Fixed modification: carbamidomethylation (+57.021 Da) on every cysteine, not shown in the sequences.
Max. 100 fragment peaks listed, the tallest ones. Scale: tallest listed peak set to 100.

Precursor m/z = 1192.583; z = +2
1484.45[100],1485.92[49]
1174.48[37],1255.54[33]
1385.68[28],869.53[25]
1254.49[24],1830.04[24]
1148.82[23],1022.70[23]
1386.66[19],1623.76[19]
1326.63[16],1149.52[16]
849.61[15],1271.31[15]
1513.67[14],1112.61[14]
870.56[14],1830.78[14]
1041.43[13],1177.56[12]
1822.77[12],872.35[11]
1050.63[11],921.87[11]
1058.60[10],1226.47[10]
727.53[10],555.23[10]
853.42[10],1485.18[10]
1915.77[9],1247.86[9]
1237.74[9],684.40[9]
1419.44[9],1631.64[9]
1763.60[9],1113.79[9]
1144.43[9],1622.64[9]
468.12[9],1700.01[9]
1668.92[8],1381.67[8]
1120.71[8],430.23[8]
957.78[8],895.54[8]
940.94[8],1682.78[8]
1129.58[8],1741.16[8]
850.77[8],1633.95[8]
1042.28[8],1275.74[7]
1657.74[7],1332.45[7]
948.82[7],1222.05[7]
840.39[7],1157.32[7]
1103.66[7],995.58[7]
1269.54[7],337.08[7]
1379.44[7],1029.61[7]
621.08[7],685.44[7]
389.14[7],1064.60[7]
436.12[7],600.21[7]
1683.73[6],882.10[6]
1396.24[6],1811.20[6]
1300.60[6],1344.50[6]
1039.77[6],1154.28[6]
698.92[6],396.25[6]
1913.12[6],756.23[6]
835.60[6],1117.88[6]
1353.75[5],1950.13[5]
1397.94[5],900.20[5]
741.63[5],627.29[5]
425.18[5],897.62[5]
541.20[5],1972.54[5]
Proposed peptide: (-17.03)-QDYEPQGASVTILVSEEPVDPK, probability 0.90
Modified residues: cyclisation to pyroglutamate on the N-terminus; Chemical formula: C105H162N24O39; Calculated mass: 2383.1431 Da; Cleavages seen: 7 of 21; Protein match: S-adenosylmethionine decarboxylase proenzyme (speD, P0A7F7); Protein's organism: Escherichia coli; Order taken from the database: Q1-A8, S9-V10, T11-I12, S15-E16, P18-K22
Labelled peaks: 555.23 [y5], 684.40 [y6], 872.35 [b8], 1041.43 [b10-NH3], 1042.28 [b10-NH3+i], 1058.60 [b10], 1112.61 [y10], 1113.79 [y10+i], 1254.49 [b12-H2O], 1255.54 [b12-NH3], 1326.63 [y12], 1385.68 [b13], 1386.66 [b13+i], 1484.45 [b14], 1682.78 [b16-H2O], 1830.04 [b17]

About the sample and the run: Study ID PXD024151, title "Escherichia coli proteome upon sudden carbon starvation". The sample derives from Escherichia coli. Sample conditions: material: cells. The peptides come from proteins digested with trypsin. The mass spectrometer used was LTQ Orbitrap Elite, with CID as the fragmentation method. Fragment m/z values are accurate only to about 0.5.